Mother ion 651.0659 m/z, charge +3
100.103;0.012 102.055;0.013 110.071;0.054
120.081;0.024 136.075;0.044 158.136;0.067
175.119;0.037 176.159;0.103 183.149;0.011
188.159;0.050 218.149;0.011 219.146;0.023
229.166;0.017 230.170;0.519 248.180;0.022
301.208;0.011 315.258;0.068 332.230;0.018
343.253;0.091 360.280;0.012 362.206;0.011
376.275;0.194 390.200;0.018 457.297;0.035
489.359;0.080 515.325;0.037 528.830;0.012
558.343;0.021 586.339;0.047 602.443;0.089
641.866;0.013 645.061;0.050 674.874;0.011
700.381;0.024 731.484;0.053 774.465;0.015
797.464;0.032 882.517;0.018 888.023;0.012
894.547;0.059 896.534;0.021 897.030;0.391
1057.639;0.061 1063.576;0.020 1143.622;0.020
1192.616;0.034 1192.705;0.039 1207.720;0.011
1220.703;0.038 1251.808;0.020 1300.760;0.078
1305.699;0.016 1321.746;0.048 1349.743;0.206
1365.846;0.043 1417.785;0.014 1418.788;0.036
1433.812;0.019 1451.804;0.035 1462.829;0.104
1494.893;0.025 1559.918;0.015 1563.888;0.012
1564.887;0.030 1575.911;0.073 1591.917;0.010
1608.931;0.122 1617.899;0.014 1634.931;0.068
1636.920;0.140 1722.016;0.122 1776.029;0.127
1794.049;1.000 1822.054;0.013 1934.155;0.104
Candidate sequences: {"[TMT6plex]-LNENK[TMT6plex]YELLK[TMT6plex]": "99%"}
Modifications: a TMT 6/10/11-plex tag on the N-terminus, a TMT 6/10/11-plex tag on K5 and a TMT 6/10/11-plex tag on K10; Chemical formula: C81[13C]12H154N17[15N]3O24; Monoisotopic mass: 1950.1758 Da; Mass error: +0.0 ppm; Share of listed intensity explained: 42%; Bond coverage: 9 of 9; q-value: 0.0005; Source protein: V-type proton ATPase subunit H (NEMVEDRAFT_v1g164874, A7S0D1); Taxon: Nematostella vectensis; Observed mass: 1950.176 Da; Stretches of unproven order: none
Fragment assignments:
376.275  y_1
489.359  y_2
602.443  y_3
731.484  y_4
894.547  y_5
1251.808  y_6
1365.846  y_7
1494.893  y_8
1608.931  y_9
343.253  b_1
457.297  b_2
586.339  b_3
700.381  b_4
1057.639  b_5
1220.703  b_6
1349.743  b_7
1462.829  b_8
1575.911  b_9
1591.917  y_9-NH3
315.258  a_1
558.343  a_3
1192.705  a_6
1321.746  a_7
645.061  p-H2O^3
102.055  imm E
136.075  imm Y
230.170  whole tag

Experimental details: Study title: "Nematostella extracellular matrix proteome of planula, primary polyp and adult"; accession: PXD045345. The sample derives from Nematostella vectensis. Experimental condition: material: decellularized mesoglea (extracellular matrix). Cleavage enzyme: trypsin. The data come from Q Exactive.